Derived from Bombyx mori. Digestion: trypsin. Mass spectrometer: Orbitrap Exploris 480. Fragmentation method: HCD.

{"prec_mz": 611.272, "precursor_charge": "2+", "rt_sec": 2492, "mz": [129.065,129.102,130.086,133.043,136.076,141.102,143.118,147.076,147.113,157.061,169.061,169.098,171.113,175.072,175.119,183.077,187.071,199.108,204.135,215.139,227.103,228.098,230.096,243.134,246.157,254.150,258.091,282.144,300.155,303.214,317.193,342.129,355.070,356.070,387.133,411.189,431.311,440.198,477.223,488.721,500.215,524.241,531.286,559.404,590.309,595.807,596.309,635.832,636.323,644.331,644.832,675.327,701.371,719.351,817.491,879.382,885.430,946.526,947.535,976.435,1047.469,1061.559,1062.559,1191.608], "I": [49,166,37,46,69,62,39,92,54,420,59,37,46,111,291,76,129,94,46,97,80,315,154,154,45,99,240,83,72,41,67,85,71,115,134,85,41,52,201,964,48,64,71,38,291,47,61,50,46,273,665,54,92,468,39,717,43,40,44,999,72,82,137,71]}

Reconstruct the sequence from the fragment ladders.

At charge 2+, a precursor m/z of 611.272 gives a neutral mass of 1220.529 Da.

y series, C-terminal end first, starting from the mass of water plus a proton (19.018):
y1 175.119: +156.101 = R
y2 246.157: +71.038 = A
y3 317.193: +71.036 = A
y4 477.223: +160.030 = C(+57.02)
y5 590.309: +113.086 = L/I
y6 719.351: +129.042 = E
y7 879.382: +160.031 = C(+57.02)
y8 976.435: +97.053 = P
y9 1047.469: +71.034 = A
Remainder from the last y ion to MH+: 174.07 = a mass that would fit S + S

Together the steps give <174.07>APC(cam)ELC(cam)AAR, with each open stretch written as its mass. L stands for leucine or isoleucine, which have the same mass.

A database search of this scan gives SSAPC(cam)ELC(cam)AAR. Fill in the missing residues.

SS accounts for the 174.07 gap (calc. 174.064).
Whole peptide: calculated 1220.528 Da, measured 1220.529.

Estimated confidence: 99%
Peak annotations: imm. C(cam) = 133.04 | internal AP-28 = 141.10 | a(2) = 147.08 | b(2)-18 = 157.06 | internal AP = 169.10 | b(2) = 175.07 | y(1) = 175.12 | internal EL-28 = 215.14 | b(3)-18 = 228.10 | internal PC(cam)-28 = 230.10 | internal EL = 243.13 | y(2) = 246.16 | internal PC(cam) = 258.09 | y(3) = 317.19 | internal PC(cam)E = 387.13 | y(7)^2+ = 440.20 | y(4) = 477.22 | y(8)^2+ = 488.72 | internal PC(cam)EL = 500.22 | y(9)^2+ = 524.24 | y(5) = 590.31 | y(6) = 719.35 | y(7) = 879.38 | y(8) = 976.44 | y(9) = 1047.47